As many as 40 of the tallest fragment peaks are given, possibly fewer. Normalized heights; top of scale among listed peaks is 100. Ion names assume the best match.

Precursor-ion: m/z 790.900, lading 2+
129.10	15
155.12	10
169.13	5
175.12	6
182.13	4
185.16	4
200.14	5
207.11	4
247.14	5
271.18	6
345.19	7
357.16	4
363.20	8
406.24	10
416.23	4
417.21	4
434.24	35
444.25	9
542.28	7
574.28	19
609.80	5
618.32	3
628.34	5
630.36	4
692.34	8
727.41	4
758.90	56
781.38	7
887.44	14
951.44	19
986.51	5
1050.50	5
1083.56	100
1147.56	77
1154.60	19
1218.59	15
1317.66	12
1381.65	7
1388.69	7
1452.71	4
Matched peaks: 175.12: y1; 182.13: b2-H2O; 200.14: b2; 345.19: b3-H2O; 357.16: internal PVC[Carbamidomethyl]; 363.20: b3; 406.24: a4; 416.23: b4-H2O; 417.21: b4-NH3; 434.24: b4; 444.25: y4; 542.28: y10-CH4SO(2+); 574.28: y10(2+); 609.80: y11(2+); 628.34: y6-CH4SO; 630.36: b6; 692.34: y6; 727.41: y7-CH4SO; 758.90: precursor-CH4SO(2+); 887.44: y8-CH4SO; 951.44: y8; 986.51: y9-CH4SO; 1050.50: y9; 1083.56: y10-CH4SO; 1147.56: y10; 1154.60: y11-CH4SO; 1218.59: y11; 1317.66: y12-CH4SO; 1381.65: y12; 1388.69: y13-CH4SO; 1452.71: y13
Top hit: KAYAPVC[Carbamidomethyl]VTM[Oxidation]PTAR 99%
Monoisotopic mass: 1579.7851 Da
Cleavages seen: 9 of 13
Source protein: Photosystem II 5 kDa protein, chloroplastic (KIW84_074848, A0A9D4VSA9)
Location: 90-103
Precursor neutral mass: 1579.785 Da
Residues the ladder does not order: C7-V8, T9-M10, P11-A13

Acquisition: This sample is of Lathyrus oleraceus origin. Conditions of this sample: material: chloroplast membrane fraction; extract: sucrose gradient membrane fraction, in-gel tryptic digest. The enzyme used for digestion was trypsin. Acquisition was done on Orbitrap Eclipse.